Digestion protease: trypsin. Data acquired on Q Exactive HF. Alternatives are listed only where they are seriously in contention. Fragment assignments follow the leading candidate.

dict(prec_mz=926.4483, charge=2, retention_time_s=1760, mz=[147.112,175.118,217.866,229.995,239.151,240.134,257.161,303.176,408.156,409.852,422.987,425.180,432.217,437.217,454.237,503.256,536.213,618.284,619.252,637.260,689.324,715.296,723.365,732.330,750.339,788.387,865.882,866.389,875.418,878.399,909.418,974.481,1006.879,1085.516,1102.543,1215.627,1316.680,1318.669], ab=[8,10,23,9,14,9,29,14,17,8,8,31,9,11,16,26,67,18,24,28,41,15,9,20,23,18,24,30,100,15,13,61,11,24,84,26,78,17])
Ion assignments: y1 +R = 175.118, y2 +Q = 303.176, y3 +E = 432.217, y4 +A = 503.256, y5 +D = 618.284, y6 +A = 689.324, y7 +V = 788.387, y8 +S = 875.418, y9 +V = 974.481, y10 +Q = 1102.543, y11 +L = 1215.627, y12 +T = 1316.680, b2 +KQ = 257.161, b3 +C(triox) = 408.156, b4 +Q = 536.213, b5 +T = 637.260, b6 +L = 750.339, b7 +Q = 878.399, y10-NH3 = 1085.516, b2-H2O = 239.151, b2-NH3 = 240.134, b5-H2O = 619.252, b6-H2O = 732.330
Call: KQC(triox)QTLQVSVADAEQR (confidence 0.90)
Chemical formula: C73H126N24O30S
Matched intensity: 76%
Bond coverage: 14 of 15